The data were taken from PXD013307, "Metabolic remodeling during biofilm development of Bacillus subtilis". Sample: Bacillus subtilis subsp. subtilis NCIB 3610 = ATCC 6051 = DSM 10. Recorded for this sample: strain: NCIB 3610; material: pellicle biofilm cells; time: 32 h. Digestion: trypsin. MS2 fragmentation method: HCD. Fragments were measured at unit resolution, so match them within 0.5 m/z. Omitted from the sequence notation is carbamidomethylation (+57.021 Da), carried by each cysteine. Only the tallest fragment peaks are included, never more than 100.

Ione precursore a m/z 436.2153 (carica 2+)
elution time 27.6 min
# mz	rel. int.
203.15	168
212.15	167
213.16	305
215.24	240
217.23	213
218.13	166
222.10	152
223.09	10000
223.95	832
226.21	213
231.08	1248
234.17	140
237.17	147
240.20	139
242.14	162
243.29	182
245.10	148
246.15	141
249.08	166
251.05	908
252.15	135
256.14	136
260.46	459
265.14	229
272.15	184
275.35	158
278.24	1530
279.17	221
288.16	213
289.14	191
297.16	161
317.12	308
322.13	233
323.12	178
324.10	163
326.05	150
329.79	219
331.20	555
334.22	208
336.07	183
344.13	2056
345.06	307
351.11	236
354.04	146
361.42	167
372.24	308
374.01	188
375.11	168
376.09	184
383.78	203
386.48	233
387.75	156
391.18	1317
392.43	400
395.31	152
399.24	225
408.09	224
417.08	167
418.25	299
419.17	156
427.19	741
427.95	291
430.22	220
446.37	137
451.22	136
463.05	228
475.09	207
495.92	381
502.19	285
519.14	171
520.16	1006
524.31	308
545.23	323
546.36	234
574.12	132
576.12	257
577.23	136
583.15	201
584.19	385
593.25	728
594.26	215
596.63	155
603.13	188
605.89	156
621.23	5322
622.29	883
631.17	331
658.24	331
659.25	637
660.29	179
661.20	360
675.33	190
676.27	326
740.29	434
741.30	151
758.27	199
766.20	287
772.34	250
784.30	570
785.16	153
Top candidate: SYTELMK [0.99]
Mods: none | Chemical formula: C38H62N8O13S | Error: +0.4 ppm | Bonds covered: 5 of 6 | Protein's organism: Bacillus subtilis | Residues the ladder does not order: M6-K7
Ions assigned: 223.09 (a2), 251.05 (b2), 278.24 (y2), 391.18 (y3), 463.05 (b4-18), 502.19 (y4-18), 520.16 (y4), 576.12 (b5-18), 594.26 (b5), 621.23 (y5), 622.29 (y5 M+1), 784.30 (y6), 785.16 (y6 M+1)